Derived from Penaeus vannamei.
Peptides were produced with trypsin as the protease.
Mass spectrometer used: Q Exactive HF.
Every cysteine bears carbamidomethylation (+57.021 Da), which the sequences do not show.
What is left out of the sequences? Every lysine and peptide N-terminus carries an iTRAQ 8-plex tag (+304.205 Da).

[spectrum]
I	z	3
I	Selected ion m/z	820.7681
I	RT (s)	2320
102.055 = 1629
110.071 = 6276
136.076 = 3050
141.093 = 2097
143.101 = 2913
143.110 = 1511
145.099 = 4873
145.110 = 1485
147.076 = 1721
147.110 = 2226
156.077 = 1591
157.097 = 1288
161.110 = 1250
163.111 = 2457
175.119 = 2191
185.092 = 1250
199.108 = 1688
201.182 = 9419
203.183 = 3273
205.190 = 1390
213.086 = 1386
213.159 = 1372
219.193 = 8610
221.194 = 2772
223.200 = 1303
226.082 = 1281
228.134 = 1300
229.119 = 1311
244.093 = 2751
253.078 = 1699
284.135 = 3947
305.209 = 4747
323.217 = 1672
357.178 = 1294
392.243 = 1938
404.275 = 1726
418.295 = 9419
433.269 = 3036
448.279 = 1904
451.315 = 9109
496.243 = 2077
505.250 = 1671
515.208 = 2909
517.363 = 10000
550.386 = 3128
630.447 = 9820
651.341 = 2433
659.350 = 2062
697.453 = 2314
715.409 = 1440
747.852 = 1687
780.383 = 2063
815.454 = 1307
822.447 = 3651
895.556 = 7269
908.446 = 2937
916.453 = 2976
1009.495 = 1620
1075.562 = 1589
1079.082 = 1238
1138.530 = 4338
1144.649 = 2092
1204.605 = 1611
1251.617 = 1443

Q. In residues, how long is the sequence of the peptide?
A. 16 residues.

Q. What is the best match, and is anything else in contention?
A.
1. SMQEQTEINEAPTFVK, firm

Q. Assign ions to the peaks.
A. y1+ at 451.315 | y5+ at 895.556 | b7+ at 1138.530 | y2+ at 550.386 | b5+ at 908.446 | b3+ at 651.341 | y3+ at 697.453 | b4+ at 780.383 | b1+ at 392.243 | y5++ at 448.279 | immonium E at 102.055 | b6+ at 1009.495 | b8+ at 1251.617 | internal EIN at 357.178

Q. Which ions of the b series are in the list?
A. b1, b3, b4, b5, b6, b7 and b8.

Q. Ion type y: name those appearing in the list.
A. y1, y2, y3 and y5.

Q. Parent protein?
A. I-connectin (C7M84_016129, A0A3R7NSY1), residues 1226 to 1241 (shared; other genes: 1).

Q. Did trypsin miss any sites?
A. There are none.